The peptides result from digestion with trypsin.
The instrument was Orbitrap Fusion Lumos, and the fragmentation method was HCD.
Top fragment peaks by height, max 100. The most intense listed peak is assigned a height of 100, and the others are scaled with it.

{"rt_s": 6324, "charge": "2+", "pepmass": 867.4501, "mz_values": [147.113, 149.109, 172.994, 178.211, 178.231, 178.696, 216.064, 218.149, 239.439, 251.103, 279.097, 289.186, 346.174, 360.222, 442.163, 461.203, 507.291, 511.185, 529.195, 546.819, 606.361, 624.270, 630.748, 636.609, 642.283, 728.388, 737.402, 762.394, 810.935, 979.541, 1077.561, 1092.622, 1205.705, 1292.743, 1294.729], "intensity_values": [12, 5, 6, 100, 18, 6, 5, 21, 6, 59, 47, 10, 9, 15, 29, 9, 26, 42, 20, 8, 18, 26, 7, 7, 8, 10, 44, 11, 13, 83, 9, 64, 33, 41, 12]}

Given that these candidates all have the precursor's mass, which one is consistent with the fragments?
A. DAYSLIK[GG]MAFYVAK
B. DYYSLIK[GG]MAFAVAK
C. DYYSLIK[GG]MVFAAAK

C, DYYSLIK[GG]MVFAAAK.

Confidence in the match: 0.99
Peak labels:
  147.113 y(1)
  218.149 y(2)
  289.186 y(3)
  360.222 y(4)
  507.291 y(5)
  606.361 y(6)
  737.402 y(7)
  979.541 y(8)
  1092.622 y(9)
  546.819 y(9)++
  1205.705 y(10)
  1292.743 y(11)
  279.097 b(2)
  442.163 b(3)
  529.195 b(4)
  642.283 b(5)
  511.185 b(4)-H2O
  624.270 b(5)-H2O
  251.103 a(2)